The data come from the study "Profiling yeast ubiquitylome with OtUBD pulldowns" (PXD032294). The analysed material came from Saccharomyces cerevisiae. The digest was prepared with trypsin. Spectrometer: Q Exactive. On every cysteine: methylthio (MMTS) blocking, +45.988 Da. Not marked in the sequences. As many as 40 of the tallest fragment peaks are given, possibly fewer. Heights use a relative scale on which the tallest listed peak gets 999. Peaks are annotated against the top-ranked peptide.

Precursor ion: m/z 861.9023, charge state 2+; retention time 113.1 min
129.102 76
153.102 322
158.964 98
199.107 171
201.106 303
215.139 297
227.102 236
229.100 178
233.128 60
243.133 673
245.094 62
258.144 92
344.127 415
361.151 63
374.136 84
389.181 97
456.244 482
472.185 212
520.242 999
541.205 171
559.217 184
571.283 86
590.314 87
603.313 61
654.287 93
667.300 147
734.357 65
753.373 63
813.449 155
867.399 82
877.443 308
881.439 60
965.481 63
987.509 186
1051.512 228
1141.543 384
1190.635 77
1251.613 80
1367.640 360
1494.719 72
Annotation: 520.242 (y4); 877.443 (y7); 1051.512 (y9); 1494.719 (y13); 229.100 (b2); 344.127 (b3); 472.185 (b4); 559.217 (b5); 129.102 (y1-H2O); 258.144 (y2-H2O); 456.244 (y4-CH4SO); 603.313 (y5-CH4SO); 813.449 (y7-CH4SO); 987.509 (y9-CH4SO); 541.205 (b5-H2O); 654.287 (b6-H2O); 201.106 (a2); 245.094 (int PM[Oxidation]); 374.136 (int PM[Oxidation]E)
Rank 1: PMDQSISSPLFPM[Oxidation]EK
Probability: 0.90
Alternative assignments: none
PTMs: oxidation on M13; Bonds covered: 7 of 14; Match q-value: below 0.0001; Protein: Arrestin-related trafficking adapter 3 (ALY2, P47029); Taxon: Saccharomyces cerevisiae; Residues whose order the peaks leave open: P1-M2, P9-F11, P12-K15